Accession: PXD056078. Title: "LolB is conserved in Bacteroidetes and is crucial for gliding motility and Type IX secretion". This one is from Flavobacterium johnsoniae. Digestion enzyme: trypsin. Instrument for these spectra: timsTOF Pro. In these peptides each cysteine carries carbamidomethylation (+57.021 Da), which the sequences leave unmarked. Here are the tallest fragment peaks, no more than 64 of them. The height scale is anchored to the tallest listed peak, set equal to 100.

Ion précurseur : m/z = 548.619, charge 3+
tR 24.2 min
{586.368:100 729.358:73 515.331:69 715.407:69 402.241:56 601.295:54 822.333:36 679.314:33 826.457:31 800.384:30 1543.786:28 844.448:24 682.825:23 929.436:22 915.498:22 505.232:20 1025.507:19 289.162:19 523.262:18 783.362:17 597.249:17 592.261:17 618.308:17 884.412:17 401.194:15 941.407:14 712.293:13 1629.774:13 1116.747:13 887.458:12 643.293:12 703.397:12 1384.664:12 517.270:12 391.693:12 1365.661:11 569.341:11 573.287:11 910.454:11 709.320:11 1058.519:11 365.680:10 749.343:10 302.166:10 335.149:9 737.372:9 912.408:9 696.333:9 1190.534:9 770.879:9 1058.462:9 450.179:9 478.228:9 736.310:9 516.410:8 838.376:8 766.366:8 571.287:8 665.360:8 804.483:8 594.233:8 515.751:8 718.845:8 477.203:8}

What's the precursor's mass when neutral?
Neutral mass: 1642.835 Da; formula: (m/z − 1.00728) × 3.

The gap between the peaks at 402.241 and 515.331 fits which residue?
The two peaks differ by 113.090; this matches leucine or isoleucine (L/I), residue mass 113.084.

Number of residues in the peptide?
Peptide length = 15 residues.

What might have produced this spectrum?
TGNKEAQAEEALLNR (very high)

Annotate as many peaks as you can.
y2 (289.162) | b8-18^2 (391.693) | y3 (402.241) | y4 (515.331) | y5-17 (569.341) | y5 (586.368) | b6 (601.295) | y6 (715.407) | b7 (729.358) | b8-17 (783.362) | b8 (800.384) | y7-18 (826.457) | y7 (844.448) | b9-17 (912.408) | y8 (915.498) | b9 (929.436) | b10 (1058.462)